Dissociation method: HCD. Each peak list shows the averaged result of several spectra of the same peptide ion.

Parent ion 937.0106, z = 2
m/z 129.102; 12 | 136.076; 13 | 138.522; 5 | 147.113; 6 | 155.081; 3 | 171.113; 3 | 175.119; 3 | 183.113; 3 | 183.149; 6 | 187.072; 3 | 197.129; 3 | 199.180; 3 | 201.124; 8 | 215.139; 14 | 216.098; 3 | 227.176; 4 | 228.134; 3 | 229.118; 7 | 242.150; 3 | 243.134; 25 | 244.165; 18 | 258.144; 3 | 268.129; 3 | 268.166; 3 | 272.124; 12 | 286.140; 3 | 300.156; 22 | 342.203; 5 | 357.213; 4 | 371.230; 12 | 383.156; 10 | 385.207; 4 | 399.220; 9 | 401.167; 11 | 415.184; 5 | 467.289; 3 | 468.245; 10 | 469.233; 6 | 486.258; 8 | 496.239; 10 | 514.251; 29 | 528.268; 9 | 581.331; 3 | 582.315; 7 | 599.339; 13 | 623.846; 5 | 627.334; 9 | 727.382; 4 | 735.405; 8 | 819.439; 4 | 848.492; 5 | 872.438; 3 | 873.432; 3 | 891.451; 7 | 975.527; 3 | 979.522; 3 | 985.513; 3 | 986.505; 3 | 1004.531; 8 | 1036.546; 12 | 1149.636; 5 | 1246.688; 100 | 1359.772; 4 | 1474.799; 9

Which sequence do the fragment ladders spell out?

The precursor sits at m/z 937.0106 with charge 2+, so the neutral mass is 1872.007 Da.

Reading from the C-terminal end, the y series starts at water plus a proton (19.018):
y1 147.113: +128.095 = K
y2 244.165: +97.052 = P
y ion 735.405: +491.240 = residues left unassigned
y ion 848.492: +113.087 = L/I
y ion 979.522: +131.030 = M
y ion 1036.546: +57.024 = G
y ion 1149.636: +113.090 = L/I
y ion 1246.688: +97.052 = P
y ion 1359.772: +113.084 = L/I
y ion 1474.799: +115.027 = D
Last y ion to MH+: 398.21 = residues left unassigned

b series (read from the N-terminus; start 1.007, a proton):
b2 243.134: +242.127 = tentatively E + L/I, or K + N, order unknown
b3 300.156: +57.022 = G
b4 399.220: +99.064 = V
b5 514.251: +115.031 = D
b6 627.334: +113.083 = L/I

Combined: [242.127 Da]GVDLPLGML[491.240 Da]PK. These steps give only the mass of each gap. Any L could be I.

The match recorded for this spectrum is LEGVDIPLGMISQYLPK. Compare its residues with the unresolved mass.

The gap of 242.127 is LE, calculated 242.127.
The gap of 491.240 is SQYL, calculated 491.238.
Whole peptide: calculated 1872.007 Da, measured 1872.007.

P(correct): 99%
Peaks accounted for: {"y1-H2O+": 129.10, "imm. Y": 136.08, "y1+": 147.11, "internal LG": 171.11, "internal IS-H2O": 183.11, "internal EG": 187.07, "internal IS": 201.12, "a2+": 215.14, "internal SQ": 216.10, "internal DI": 229.12, "b2+": 243.13, "y2+": 244.17, "internal EGV-H2O": 268.13, "internal PLG": 268.17, "internal GVD": 272.12, "internal EGV": 286.14, "b3+": 300.16, "a4+": 371.23, "internal GVDI": 385.21, "b4+": 399.22, "internal EGVD": 401.17, "a5+": 486.26, "b5-H2O+": 496.24, "b5+": 514.25, "a6+": 599.34, "y11++": 623.85, "b6+": 627.33, "y6+": 735.41, "y7+": 848.49, "y8+": 979.52, "y9+": 1036.55, "y10+": 1149.64, "y11+": 1246.69, "y12+": 1359.77, "y13+": 1474.80}